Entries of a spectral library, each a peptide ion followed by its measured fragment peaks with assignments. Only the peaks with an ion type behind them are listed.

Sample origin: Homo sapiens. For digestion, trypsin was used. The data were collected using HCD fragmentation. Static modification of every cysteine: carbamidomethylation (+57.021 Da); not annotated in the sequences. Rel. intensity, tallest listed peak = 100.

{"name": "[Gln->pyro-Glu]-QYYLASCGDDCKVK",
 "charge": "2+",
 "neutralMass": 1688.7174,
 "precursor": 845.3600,
 "mzs": [101.072, 129.103, 130.086, 133.043, 136.076, 147.113, 157.133, 159.077, 185.128, 246.182, 247.107, 289.133, 410.171, 438.166, 448.110, 523.256, 534.308, 551.251, 649.327, 821.375, 1068.444, 1139.487],
 "intensities": [8, 35, 9, 6, 100, 10, 2, 3, 3, 3, 2, 6, 13, 32, 3, 2, 11, 10, 7, 9, 18, 13],
 "ann": ["Q immonium", "y1-H2O", "y1-NH3", "C(cam) immonium", "Y immonium", "y1", "int. LA-CO", "int. AS", "int. LA", "y2", "a2", "int. CK", "a3", "b3", "int. CGDD", "a4", "y4", "b4", "y5", "y7", "y9", "y10"]}
Estimated confidence: 0.90

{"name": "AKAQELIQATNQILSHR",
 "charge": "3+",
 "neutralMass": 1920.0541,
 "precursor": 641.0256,
 "mzs": [101.072, 102.055, 110.072, 155.082, 158.093, 173.093, 173.129, 175.119, 183.113, 200.103, 200.139, 201.124, 215.139, 216.098, 242.150, 243.109, 243.134, 312.180, 329.146, 399.209, 442.230, 512.295, 528.279, 624.335, 625.379, 736.416, 753.436, 754.445, 850.454, 867.476, 882.510, 951.499, 968.526, 1022.531, 1039.565, 1150.594, 1167.622],
 "intensities": [47, 22, 57, 13, 12, 10, 16, 87, 12, 39, 32, 14, 17, 18, 16, 9, 15, 16, 25, 62, 16, 100, 16, 10, 62, 14, 31, 39, 13, 43, 13, 11, 33, 10, 27, 11, 23],
 "ann": ["Q immonium", "E immonium", "H immonium", "int. AT-H2O", "y1-NH3", "int. AT", "int. LS-CO", "y1", "b2-NH3", "int. AQ", "b2", "int. LS", "int. EL-CO", "int. TN", "int. IQ", "int. NQ", "int. EL", "y2", "int. AQE", "y3", "int. AQEL", "y4", "b5", "b6-NH3", "y5", "y6-NH3", "y6", "b7", "y7-NH3", "y7", "b8", "y8-NH3", "y8", "y9-NH3", "y9", "y10-NH3", "y10"]}
Estimated confidence: 0.98

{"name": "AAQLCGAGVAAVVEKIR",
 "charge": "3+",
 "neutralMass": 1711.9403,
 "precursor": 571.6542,
 "mzs": [101.072, 115.087, 133.043, 143.082, 175.119, 228.135, 242.150, 271.140, 289.096, 346.117, 416.297, 545.341, 644.408, 743.481, 814.515, 885.553, 984.612, 1041.644, 1169.704],
 "intensities": [79, 52, 36, 42, 43, 26, 17, 34, 29, 18, 24, 30, 55, 41, 54, 100, 13, 40, 24],
 "ann": ["Q immonium", "a2", "C(cam) immonium", "b2", "y1", "int. AGV", "int. VAA", "b3", "int. CGA", "int. CGAG", "y3", "y4", "y5", "y6", "y7", "y8", "y9", "y10", "y12"]}
Estimated confidence: 0.99